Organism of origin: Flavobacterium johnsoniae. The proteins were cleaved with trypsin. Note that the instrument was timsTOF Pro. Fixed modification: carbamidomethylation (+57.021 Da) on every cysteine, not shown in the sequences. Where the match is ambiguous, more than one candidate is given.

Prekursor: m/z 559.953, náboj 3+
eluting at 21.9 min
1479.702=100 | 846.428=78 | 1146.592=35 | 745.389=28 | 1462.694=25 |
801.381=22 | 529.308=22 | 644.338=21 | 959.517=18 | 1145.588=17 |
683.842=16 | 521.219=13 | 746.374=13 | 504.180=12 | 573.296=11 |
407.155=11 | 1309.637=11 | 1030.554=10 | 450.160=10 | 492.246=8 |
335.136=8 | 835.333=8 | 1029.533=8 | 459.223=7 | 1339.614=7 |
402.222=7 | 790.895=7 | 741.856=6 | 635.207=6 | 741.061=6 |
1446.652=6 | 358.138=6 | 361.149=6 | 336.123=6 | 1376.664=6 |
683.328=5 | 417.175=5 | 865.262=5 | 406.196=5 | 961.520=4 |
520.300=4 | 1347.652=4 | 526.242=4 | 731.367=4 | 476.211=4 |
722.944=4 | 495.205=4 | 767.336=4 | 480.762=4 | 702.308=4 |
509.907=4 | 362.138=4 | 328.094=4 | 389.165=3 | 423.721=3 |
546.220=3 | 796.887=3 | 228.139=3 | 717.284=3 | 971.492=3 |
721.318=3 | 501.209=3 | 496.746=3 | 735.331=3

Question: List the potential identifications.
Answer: {"VVNGYDAITTDKPER": "99%"}

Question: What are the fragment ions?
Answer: 335.136 -> int(NGY) | 407.155 -> int(GYDA) | 423.721 -> y7^2 | 450.160 -> int(NGYD) | 529.308 -> y4 | 573.296 -> y10^2 | 644.338 -> y5 | 683.328 -> y12^2 | 702.308 -> b7-17 | 745.389 -> y6 | 846.428 -> y7 | 959.517 -> y8 | 1030.554 -> y9 | 1145.588 -> y10 | 1347.652 -> y12-18 | 1462.694 -> y13-17 | 1479.702 -> y13